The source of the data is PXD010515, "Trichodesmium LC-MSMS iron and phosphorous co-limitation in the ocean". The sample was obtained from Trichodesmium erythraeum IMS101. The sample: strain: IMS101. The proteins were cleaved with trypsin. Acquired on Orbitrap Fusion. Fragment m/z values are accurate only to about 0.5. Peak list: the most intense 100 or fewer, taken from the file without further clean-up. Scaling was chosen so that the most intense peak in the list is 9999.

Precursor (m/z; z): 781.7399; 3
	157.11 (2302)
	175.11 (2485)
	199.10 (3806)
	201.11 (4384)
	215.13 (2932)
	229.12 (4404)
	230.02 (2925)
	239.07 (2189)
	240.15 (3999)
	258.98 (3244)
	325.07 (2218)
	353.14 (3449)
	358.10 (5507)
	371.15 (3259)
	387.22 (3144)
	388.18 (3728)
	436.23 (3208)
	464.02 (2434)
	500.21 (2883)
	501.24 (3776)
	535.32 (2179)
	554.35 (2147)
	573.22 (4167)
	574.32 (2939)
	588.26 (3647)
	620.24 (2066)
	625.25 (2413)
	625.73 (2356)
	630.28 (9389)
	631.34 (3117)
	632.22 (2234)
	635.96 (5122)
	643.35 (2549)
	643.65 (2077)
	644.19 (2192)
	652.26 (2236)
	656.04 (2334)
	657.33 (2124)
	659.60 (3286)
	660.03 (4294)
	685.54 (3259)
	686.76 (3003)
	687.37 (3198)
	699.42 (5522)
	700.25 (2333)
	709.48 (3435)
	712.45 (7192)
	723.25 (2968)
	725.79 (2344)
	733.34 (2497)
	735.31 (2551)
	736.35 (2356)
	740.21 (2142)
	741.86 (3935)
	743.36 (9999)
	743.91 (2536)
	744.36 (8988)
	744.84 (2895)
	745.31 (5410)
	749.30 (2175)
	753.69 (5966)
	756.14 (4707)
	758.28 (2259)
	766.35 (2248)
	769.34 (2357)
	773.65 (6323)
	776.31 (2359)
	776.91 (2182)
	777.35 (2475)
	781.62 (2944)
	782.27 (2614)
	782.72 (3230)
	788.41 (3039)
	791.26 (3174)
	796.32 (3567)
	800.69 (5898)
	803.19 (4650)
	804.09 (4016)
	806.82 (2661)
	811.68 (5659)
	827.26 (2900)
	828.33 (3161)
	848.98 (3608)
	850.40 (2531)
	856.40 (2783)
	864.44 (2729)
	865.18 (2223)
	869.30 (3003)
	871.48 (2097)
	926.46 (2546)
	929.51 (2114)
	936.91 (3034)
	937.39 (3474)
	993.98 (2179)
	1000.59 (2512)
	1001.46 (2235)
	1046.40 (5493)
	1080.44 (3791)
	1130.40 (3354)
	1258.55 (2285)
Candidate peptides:
1. VEELKGSLNN(+0.98)EEEKIGADIVR | weak
2. VEELKGSLN(+0.98)NEEEKIGADIVR | very weak
Protein: Chaperonin GroEL 1 (groEL1, Q119S1); Residues: 424-444; Organism: Trichodesmium erythraeum; Measured neutral mass: 2342.198 Da
Explained peaks (top candidate):
175.11  y1
201.11  a2
229.12  b2
358.10  b3
387.22  y3
573.22  y5
625.25  y17^3+
630.28  y6
631.34  y6 13C
687.37  y12^2+
735.31  y13-H2O^2+
743.36  y7 or b7
744.84  y13^2+
800.69  b14^2+ or y14^2+
856.40  b8
871.48  y8
937.39  y17^2+
993.98  y18^2+
1000.59  y9
1258.55  y11